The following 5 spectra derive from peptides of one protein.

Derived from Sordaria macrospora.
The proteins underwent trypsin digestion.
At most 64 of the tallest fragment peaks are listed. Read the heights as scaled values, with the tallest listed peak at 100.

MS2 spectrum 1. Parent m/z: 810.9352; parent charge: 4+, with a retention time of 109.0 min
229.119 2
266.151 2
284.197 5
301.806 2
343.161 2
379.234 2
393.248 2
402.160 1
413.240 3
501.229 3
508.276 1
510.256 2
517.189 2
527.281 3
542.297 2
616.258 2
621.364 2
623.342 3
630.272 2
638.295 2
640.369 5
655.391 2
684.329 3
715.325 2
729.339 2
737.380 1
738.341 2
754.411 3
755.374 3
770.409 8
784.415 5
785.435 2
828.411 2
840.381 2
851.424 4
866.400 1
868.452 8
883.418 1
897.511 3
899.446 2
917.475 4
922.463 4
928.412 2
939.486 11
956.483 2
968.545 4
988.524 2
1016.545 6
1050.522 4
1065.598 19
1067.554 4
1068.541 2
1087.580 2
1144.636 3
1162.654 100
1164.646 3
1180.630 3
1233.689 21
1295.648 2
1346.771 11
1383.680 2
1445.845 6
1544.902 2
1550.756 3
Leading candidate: AIVENLNNAQLDSNAEVVIAPPALYLDFVK (prob. 0.99)
Identified fragments: 229.119 internal-VE, 266.151 internal-APP, 284.197 b3+, 343.161 internal-VEN, 379.234 internal-IAPP, 393.248 y3+, 402.160 internal-SNAE, 413.240 b4+, 508.276 y4+, 510.256 b5-NH3+, 527.281 b5+, 542.297 internal-PPALY, 621.364 y5+, 623.342 b6-NH3+, 640.369 b6+, 737.380 b7-NH3+, 754.411 b7+, 784.415 y6+, 851.424 b8-NH3+, 868.452 b8+, 897.511 y7+, 922.463 b9-NH3+, 939.486 b9+, 968.545 y8+, 1050.522 b10-NH3+, 1065.598 y9+, 1067.554 b10+, 1087.580 y20++, 1144.636 y10-H2O+, 1162.654 y10+, 1180.630 b11+, 1233.689 y11+, 1295.648 b12+, 1346.771 y12+, 1445.845 y13+, 1544.902 y14+, 1550.756 b15-NH3+

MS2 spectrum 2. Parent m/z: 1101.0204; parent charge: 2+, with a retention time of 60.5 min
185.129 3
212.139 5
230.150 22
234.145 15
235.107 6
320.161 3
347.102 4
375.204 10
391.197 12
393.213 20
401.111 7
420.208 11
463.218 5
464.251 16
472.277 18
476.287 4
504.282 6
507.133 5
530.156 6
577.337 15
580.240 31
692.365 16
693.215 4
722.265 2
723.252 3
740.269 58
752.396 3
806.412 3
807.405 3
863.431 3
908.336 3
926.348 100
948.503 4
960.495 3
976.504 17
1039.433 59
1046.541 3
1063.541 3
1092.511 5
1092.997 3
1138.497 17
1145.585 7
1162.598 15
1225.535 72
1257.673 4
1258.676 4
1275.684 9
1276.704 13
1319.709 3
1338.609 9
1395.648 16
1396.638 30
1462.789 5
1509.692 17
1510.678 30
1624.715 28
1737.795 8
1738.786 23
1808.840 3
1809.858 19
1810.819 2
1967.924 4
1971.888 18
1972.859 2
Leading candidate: TKYALDNGISVIWC(cam)C(cam)GESK (prob. 0.99)
Identified fragments: 185.129 internal-AL, 212.139 b2-H2O+, 230.150 b2+, 234.145 y2+, 235.107 internal-YA, 347.102 internal-C(cam)GE, 375.204 b3-H2O+, 393.213 b3+, 420.208 y4+, 463.218 internal-YALD, 464.251 b4+, 476.287 internal-KYAL, 507.133 internal-C(cam)C(cam)GE, 577.337 b5+, 580.240 y5+, 692.365 b6+, 722.265 y6-H2O+, 723.252 y6-NH3+, 740.269 y6+, 806.412 b7+, 863.431 b8+, 908.336 y7-H2O+, 926.348 y7+, 976.504 b9+, 1039.433 y8+, 1063.541 b10+, 1092.511 precursor-NH3++, 1138.497 y9+, 1145.585 b11-NH3+, 1162.598 b11+, 1225.535 y10+, 1257.673 b12-H2O+, 1258.676 b12-NH3+, 1275.684 b12+, 1338.609 y11+, 1395.648 y12+, 1509.692 y13+, 1624.715 y14+, 1737.795 y15+, 1808.840 y16+, 1967.924 b17+, 1971.888 y17+

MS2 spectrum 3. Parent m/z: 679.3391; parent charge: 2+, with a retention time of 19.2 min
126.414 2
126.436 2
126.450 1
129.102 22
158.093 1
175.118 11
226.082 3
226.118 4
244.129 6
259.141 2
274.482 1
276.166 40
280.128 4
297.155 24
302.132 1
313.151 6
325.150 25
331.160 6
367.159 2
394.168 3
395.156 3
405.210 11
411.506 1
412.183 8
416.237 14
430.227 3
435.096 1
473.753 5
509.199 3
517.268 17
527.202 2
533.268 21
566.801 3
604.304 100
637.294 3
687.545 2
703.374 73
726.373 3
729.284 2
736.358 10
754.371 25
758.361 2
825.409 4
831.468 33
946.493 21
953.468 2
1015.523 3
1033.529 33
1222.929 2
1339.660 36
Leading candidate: (pyro)-QNVSDKVAQETR (prob. 0.99)
Identified fragments: 158.093 y1-NH3+, 175.118 y1+, 226.082 b2+, 244.129 internal-DK, 259.141 y2-NH3+, 276.166 y2+, 297.155 a3+, 313.151 internal-SDK-H2O, 325.150 b3+, 331.160 internal-SDK, 394.168 b4-H2O+, 395.156 b4-NH3+, 405.210 y3+, 412.183 b4+, 416.237 y7++, 430.227 internal-VSDK, 473.753 y8++, 509.199 b5-H2O+, 517.268 y9++, 533.268 y4+, 566.801 y10++, 604.304 y5+, 637.294 b6-H2O+, 703.374 y6+, 726.373 a7+, 736.358 b7-H2O+, 754.371 b7+, 825.409 b8+, 831.468 y7+, 946.493 y8+, 953.468 b9+, 1015.523 y9-H2O+, 1033.529 y9+

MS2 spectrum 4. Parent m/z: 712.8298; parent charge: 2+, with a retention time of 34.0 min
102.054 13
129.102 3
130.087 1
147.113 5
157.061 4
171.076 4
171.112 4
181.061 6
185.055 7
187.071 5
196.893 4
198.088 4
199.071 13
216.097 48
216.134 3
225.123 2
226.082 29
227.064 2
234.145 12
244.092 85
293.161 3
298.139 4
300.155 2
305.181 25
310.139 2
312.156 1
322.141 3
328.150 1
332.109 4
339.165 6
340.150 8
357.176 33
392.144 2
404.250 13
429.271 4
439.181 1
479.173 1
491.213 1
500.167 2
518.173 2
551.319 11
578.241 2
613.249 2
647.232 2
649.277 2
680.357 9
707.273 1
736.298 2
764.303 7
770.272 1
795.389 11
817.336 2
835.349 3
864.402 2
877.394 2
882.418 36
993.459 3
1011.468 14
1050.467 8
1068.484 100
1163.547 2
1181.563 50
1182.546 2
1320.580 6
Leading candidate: NELGESDEFVASK (prob. 0.99)
Identified fragments: 102.054 immonium E, 129.102 y1-H2O+, 130.087 y1-NH3+, 147.113 y1+, 171.112 internal-LG, 187.071 internal-GE, 216.097 a2+, 216.134 y2-H2O+, 226.082 b2-H2O+, 227.064 b2-NH3+, 234.145 y2+, 244.092 b2+, 300.155 internal-ELG, 305.181 y3+, 332.109 internal-ESD, 339.165 b3-H2O+, 340.150 b3-NH3+, 357.176 b3+, 392.144 internal-DEF, 404.250 y4+, 479.173 internal-SDEF, 491.213 internal-DEFV, 551.319 y5+, 613.249 b6-NH3+, 680.357 y6+, 795.389 y7+, 864.402 y8-H2O+, 882.418 y8+, 993.459 y9-H2O+, 1011.468 y9+, 1050.467 y10-H2O+, 1068.484 y10+, 1163.547 y11-H2O+, 1181.563 y11+

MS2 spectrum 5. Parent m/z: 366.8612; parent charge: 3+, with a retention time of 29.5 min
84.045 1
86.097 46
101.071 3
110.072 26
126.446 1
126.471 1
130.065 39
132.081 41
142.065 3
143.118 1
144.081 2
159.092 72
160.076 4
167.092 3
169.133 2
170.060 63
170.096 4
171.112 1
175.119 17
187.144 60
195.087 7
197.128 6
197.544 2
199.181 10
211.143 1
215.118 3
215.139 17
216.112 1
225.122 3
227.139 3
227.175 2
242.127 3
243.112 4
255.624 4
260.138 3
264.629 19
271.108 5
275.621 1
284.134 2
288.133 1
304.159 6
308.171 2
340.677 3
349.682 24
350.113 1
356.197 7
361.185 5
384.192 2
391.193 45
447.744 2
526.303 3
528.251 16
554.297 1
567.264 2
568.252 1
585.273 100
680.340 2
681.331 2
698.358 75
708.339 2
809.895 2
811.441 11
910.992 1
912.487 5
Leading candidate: WTILGHSER (prob. 0.99)
Identified fragments: 84.045 immonium E-H2O, 86.097 immonium L/I, 110.072 immonium H, 143.118 internal-LG-CO, 159.092 immonium W, 167.092 internal-GH-CO, 171.112 internal-LG, 175.119 y1+, 187.144 internal-TI-CO, 195.087 internal-GH, 197.128 internal-TI-H2O, 199.181 internal-IL-CO, 215.139 internal-TI, 227.175 internal-IL, 255.624 y4-H2O++, 260.138 a2+, 264.629 y4++, 284.134 y5-H2O++, 288.133 b2+, 304.159 y2+, 308.171 internal-LGH, 340.677 y6-H2O++, 349.682 y6++, 361.185 precursor-NH3+++, 391.193 y3+, 447.744 y8-H2O++, 528.251 y4+, 567.264 y5-H2O+, 568.252 y5-NH3+, 585.273 y5+, 680.340 y6-H2O+, 681.331 y6-NH3+, 698.358 y6+, 811.441 y7+, 912.487 y8+

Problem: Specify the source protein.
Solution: Triosephosphate isomerase (SMACR_02004, A0A8S8ZJU5).

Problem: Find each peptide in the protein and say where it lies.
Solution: AIVENLNNAQLDSNAEVVIAPPALYLDFVK (22-51), WTILGHSER (90-98), NELGESDEFVASK (100-112), TKYALDNGISVIWCCGESK (113-131), QNVSDKVAQETR (196-207).

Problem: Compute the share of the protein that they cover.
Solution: 33% (83 of 250 residues).